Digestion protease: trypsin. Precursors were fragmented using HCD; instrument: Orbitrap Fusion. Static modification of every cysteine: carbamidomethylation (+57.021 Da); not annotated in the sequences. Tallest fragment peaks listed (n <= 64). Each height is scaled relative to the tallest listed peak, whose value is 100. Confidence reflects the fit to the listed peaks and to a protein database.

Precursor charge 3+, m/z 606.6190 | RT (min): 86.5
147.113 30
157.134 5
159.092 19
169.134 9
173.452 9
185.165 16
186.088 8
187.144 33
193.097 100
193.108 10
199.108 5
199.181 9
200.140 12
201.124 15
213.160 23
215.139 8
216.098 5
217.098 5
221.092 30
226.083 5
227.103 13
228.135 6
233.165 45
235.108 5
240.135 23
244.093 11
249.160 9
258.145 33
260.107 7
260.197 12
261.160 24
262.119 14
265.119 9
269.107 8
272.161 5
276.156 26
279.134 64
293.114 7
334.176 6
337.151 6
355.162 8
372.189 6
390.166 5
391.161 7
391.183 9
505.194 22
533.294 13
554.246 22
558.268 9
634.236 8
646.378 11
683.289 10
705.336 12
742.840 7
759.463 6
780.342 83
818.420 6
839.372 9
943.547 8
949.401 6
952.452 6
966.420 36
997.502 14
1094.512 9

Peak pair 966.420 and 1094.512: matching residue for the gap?
The separation is 128.092, consistent with lysine (K) at residue mass 128.095.

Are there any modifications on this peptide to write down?
No, none to report.

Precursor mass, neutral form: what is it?
The value is 1816.835 Da, the product of (m/z − 1.00728) and 3.

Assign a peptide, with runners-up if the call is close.
#1 GYLFNEKWPEYDEK, probability 99%

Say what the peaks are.
147.113 [y1] | 159.092 [W immonium] | 193.097 [a2] | 199.108 [internal PE-28] | 216.098 [internal NE-28] | 221.092 [b2] | 226.083 [internal NE-18] | 227.103 [internal PE] | 233.165 [internal LF-28] | 244.093 [internal NE] | 258.145 [y2-18] | 261.160 [internal LF] | 262.119 [internal FN] | 265.119 [internal EY-28] | 276.156 [y2] | 293.114 [internal EY] | 334.176 [b3] | 372.189 [internal NEK] | 390.166 [internal PEY] | 391.161 [internal FNE] | 391.183 [y3] | 505.194 [internal PEYD] | 554.246 [y4] | 558.268 [internal NEKW] | 634.236 [internal PEYDE] | 683.289 [y5] | 705.336 [b11-18(2+)] | 742.840 [y11(2+)] | 780.342 [y6] | 949.401 [y7-17] | 966.420 [y7] | 1094.512 [y8]

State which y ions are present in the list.
y1, y2, y3, y4, y5, y6, y7, y8 and y11.

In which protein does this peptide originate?
Leucine--tRNA ligase (leuS, Q8RIQ3), residues 777 to 790.